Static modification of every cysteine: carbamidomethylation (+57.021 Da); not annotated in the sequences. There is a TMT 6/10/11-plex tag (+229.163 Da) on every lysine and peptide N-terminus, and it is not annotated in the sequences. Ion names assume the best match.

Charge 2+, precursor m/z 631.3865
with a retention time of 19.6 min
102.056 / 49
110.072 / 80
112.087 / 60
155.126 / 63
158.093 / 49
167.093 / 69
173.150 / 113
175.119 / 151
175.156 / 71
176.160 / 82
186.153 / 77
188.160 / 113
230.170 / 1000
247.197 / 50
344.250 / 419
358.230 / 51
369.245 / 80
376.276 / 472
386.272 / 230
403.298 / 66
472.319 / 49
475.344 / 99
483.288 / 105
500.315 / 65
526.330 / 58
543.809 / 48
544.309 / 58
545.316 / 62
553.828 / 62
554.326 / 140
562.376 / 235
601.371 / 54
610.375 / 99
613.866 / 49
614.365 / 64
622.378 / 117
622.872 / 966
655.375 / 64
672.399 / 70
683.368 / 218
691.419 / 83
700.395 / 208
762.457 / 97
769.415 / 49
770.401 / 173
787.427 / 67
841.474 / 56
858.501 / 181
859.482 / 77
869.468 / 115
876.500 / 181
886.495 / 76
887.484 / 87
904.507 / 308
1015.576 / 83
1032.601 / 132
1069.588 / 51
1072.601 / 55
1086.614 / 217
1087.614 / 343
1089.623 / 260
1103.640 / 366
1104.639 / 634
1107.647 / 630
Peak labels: immonium E 102.06, immonium R-NH3 112.09, intact tag 230.17, y1 376.28, b1 386.27, a2 472.32, y2 475.34, b2-NH3 483.29, b2 500.32, b3-NH3 554.33, y3 562.38, prec-H2O^2+ 622.38, prec-NH3^2+ 622.87, a4 672.40, b4-NH3 683.37, y4 691.42, b4 700.40, y5 762.46, b5-H2O 769.42, b5-NH3 770.40, b5 787.43, a6 858.50, b6-NH3 869.47, y6 876.50, b6 886.50
Hits:
- RNAESVK | firm
Modifications: only the fixed ones
Theoretical neutral mass: 1260.7556 Da
Cleavages seen: 6 of 6
Neutral mass: 1260.758 Da

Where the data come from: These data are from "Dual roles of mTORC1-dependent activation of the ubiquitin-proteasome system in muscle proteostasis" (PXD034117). Source species: Mus musculus. Recorded for this sample: material: skeletal muscle. Proteins were proteolysed with trypsin. Spectra were acquired on Q Exactive HF.